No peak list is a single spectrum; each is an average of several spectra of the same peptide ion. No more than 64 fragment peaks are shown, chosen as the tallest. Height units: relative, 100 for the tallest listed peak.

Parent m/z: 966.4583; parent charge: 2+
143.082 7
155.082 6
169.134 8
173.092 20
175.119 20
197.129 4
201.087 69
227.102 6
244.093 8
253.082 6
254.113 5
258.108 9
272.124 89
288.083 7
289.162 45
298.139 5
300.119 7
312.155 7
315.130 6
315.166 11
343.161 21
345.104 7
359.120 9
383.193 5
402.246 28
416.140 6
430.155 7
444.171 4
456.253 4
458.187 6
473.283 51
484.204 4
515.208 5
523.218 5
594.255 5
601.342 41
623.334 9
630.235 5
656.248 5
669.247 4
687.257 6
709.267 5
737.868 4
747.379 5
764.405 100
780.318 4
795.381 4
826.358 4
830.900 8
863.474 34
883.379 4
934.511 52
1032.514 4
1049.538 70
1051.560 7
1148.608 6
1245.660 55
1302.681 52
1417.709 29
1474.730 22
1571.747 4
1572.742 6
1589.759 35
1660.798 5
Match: AEAAN(+0.98)GN(+0.98)GPVDAVYQAINR
How sure: confident, 99%
Theoretical neutral mass: 1930.9021 Da; Share of listed intensity explained: 93%; Protein match: 2-isopropylmalate synthase (leuA, P09151); Location: 420-438; Protein's organism: Escherichia coli
What each peak is: AA internal = 143.082; GP internal = 155.082; PV-CO internal = 169.134; a2+ = 173.092; y1+ = 175.119; PV internal = 197.129; b2+ = 201.087; AN(+0.98)G internal = 244.093; b3-H2O+ = 254.113; AAN(+0.98) internal = 258.108; b3+ = 272.124; N(+0.98)GN(+0.98) internal = 288.083; y2+ = 289.162; PVD internal = 312.155; AAN(+0.98)G internal = 315.130; a4+ = 315.166; b4+ = 343.161; N(+0.98)GN(+0.98)G internal = 345.104; AN(+0.98)GN(+0.98) internal = 359.120; PVDA internal = 383.193; y3+ = 402.246; y4-NH3+ = 456.253; b5+ = 458.187; y4+ = 473.283; b6+ = 515.208; y5+ = 601.342; y11++ = 623.334; b7+ = 630.235; b8-H2O+ = 669.247; b8+ = 687.257; y14++ = 737.868; y6-NH3+ = 747.379; y6+ = 764.405; y15++ = 795.381; y16++ = 830.900; y7+ = 863.474; b10+ = 883.379; y8+ = 934.511; y9-NH3+ = 1032.514; y9+ = 1049.538; y10+ = 1148.608; y11+ = 1245.660; y12+ = 1302.681; y13+ = 1417.709; y14+ = 1474.730; y15-H2O+ = 1571.747; y15-NH3+ = 1572.742; y15+ = 1589.759; y16+ = 1660.798

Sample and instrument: Sample source (organism): Escherichia coli. Method used for fragmentation: HCD.